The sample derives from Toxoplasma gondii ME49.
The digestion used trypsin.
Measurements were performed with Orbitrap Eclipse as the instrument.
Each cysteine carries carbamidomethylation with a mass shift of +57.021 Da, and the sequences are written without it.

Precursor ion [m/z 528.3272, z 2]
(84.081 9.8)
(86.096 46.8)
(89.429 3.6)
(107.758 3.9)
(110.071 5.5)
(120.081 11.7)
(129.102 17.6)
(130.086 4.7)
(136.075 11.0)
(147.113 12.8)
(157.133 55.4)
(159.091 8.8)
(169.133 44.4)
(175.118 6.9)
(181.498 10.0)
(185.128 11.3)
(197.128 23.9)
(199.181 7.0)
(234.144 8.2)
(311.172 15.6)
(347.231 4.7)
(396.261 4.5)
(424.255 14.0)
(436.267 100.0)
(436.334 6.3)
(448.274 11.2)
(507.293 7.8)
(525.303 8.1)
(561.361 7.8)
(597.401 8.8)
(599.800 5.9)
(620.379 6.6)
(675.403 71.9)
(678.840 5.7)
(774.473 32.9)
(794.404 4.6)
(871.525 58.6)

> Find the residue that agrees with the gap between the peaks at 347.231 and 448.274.
With a residue mass of 101.048, threonine (T) matches the gap of 101.043.

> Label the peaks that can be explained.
[(147.113, "y1+ +K"), (234.144, "y2+ +S"), (347.231, "y3+ +L"), (448.274, "y4+ +T"), (561.361, "y5+ +L"), (675.403, "y6+ +N"), (774.473, "y7+ +V"), (871.525, "y8+ +P"), (436.267, "y8++"), (185.128, "b2+ +AL"), (129.102, "y1-H2O+"), (130.086, "y1-NH3+"), (157.133, "a2+"), (169.133, "internal PV-CO"), (197.128, "internal PV"), (311.172, "internal PVN"), (424.255, "internal LPVN"), (525.303, "internal PVNLT"), (84.081, "Imm-K-NH3"), (86.096, "Imm-L/I")]

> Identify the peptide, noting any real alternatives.
1) ALPVNLTLSK, probability 99%

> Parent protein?
ABC1 family protein (TGME49_246600, S8G9C3), residues 584 to 593.

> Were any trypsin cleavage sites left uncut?
No, none.

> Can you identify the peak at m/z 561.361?
The signal at m/z 561.361 is annotated y5+: the last 5 residues (LTLSK), charge 1+.

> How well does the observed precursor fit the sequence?
Calculated m/z 528.3266 implies an error of +1.1 ppm.